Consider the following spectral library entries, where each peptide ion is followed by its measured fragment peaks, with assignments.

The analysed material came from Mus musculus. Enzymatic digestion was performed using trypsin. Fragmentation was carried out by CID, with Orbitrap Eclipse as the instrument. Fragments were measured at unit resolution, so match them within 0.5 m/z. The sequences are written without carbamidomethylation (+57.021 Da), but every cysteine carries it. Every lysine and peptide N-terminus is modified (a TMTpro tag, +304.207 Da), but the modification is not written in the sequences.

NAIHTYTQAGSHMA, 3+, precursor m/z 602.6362
371.0: 201 b4 2+
399.1: 59
412.6: 87
416.4: 41
421.5: 291 b5 2+
451.3: 101
479.7: 75
480.7: 75
490.3: 144 b2
491.3: 64 b2 13C
494.3: 74
503.2: 63
514.2: 209
517.9: 71
520.2: 301
521.3: 74
523.7: 523
529.5: 1000 b12 3+
531.5: 47
534.9: 51
553.3: 123 b7 2+
558.1: 57
560.7: 42
563.7: 59
564.3: 86
567.2: 292
573.4: 680 y6
575.6: 76
579.3: 40
581.9: 77
584.8: 70
585.7: 46
587.4: 43
591.0: 302
593.9: 128
597.0: 358 precursor-H2O 3+
625.9: 42
653.0: 111 b9 2+
653.8: 50
673.2: 49
681.3: 42
682.0: 72
716.6: 71
725.2: 85 b11 2+
726.1: 56
754.4: 44
779.7: 55
784.5: 62
785.3: 44
793.6: 161 b12 2+
802.3: 49 y8
803.3: 54
826.8: 94
840.5: 42
965.4: 96 y9
1043.6: 76
1044.5: 82
1045.5: 53
1047.5: 64
1048.6: 87
1049.5: 106
1050.6: 116
1066.5: 100 y10
1067.4: 57 y10 13C
Confidence: secure

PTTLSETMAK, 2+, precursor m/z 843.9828
434.3: 131 y1-NH3
451.3: 482 y1
452.2: 166 y1 13C
522.4: 198 y2
548.5: 114
550.4: 163
597.4: 181
604.2: 118 b3
653.4: 108 y3
665.3: 93
669.2: 106
678.1: 109
689.5: 122 a4
705.0: 270
717.7: 86
739.8: 202
754.5: 329 y4
761.2: 90
763.9: 118
768.5: 99
775.9: 170
777.7: 187
811.4: 195
824.4: 180
829.8: 136
834.5: 95
835.3: 209 precursor-H2O 2+
883.5: 189 y5
896.1: 177
902.8: 88
913.9: 117
915.8: 177
919.2: 114
927.5: 109
963.6: 98
970.5: 288 y6
976.4: 108
1034.4: 213
1081.5: 176
1087.0: 132
1123.6: 91
1126.7: 92
1137.7: 125
1165.7: 108 b8
1184.5: 181
1218.8: 125
1236.7: 388 b9
1255.2: 130
1269.6: 155
1380.8: 87
1382.7: 155
1454.8: 267
1455.8: 102
1457.8: 233
1493.0: 87
1525.7: 505
1526.8: 921
1527.9: 257
1528.8: 283
1529.8: 271
1530.9: 396
1531.9: 1000
1533.0: 408
1534.2: 97
Confidence: secure

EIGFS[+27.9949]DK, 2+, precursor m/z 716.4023
233.3: 33
305.3: 76
388.3: 36
406.3: 52
426.3: 35
433.0: 32
434.3: 491 b1
450.6: 79
451.4: 723 y1
452.4: 88 y1 13C
468.3: 43
519.3: 70 a2
546.6: 37
547.4: 398 b2
566.3: 32 y2
604.3: 156 b3
671.1: 32
681.3: 115 y3
684.8: 38
693.4: 1000
694.4: 77
700.4: 51
707.4: 163 precursor-H2O 2+
723.2: 36
751.3: 173 b4
761.6: 53
782.6: 39
820.6: 33
828.2: 106 y4
856.2: 29
866.3: 28 b5
885.4: 493 y5
886.1: 35
886.9: 67
935.3: 53
964.6: 57
981.4: 875 b6
982.1: 184
998.5: 597 y6
999.5: 171 y6 13C
1000.3: 38
1127.7: 97
1199.7: 119
1200.6: 56
1202.7: 194
1224.7: 44
1225.7: 81
1230.5: 33
1231.5: 34
1253.7: 62
1258.7: 28
1259.7: 70
1270.7: 604
1271.7: 628
1272.7: 241
1273.7: 300
1274.7: 554
1275.7: 705
1276.7: 852
1277.7: 470
1278.5: 91
1300.8: 39
1303.7: 30
1304.8: 39
Confidence: probable

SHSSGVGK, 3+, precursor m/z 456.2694
214.2: 19
230.3: 19
251.3: 56
265.3: 84 b2 2+
285.6: 20
294.7: 48
299.8: 38
303.2: 21
304.4: 21
308.8: 193 b3 2+
343.3: 223 b4-H2O 2+
352.2: 175 b4 2+
353.0: 19
362.6: 32
363.5: 17
365.8: 24
371.8: 261 b5-H2O 2+
380.2: 45
380.8: 493 b5 2+
392.4: 27 b1
401.6: 22
402.9: 23
407.3: 43
410.9: 33
412.5: 27
416.3: 683
419.7: 44 y6 2+
421.4: 118 b6-H2O 2+
424.2: 27
430.3: 821 b6 2+
432.1: 16
434.6: 19
438.3: 77
439.1: 17
440.3: 144
444.3: 423
447.3: 54
449.4: 16
450.4: 527 precursor-H2O 3+
451.6: 70
507.4: 64
508.3: 1000 y2
509.4: 137 y2 13C
510.2: 22
511.4: 37
524.4: 27
529.4: 156 b2
533.1: 16
594.9: 16
599.3: 15
603.3: 20
604.4: 115
606.1: 75
607.4: 147 y3
616.0: 16
616.7: 38
619.8: 15
620.6: 16
664.4: 176 y4
665.4: 35 y4 13C
751.4: 103 y5
752.1: 34
755.4: 18
838.3: 18
Confidence: secure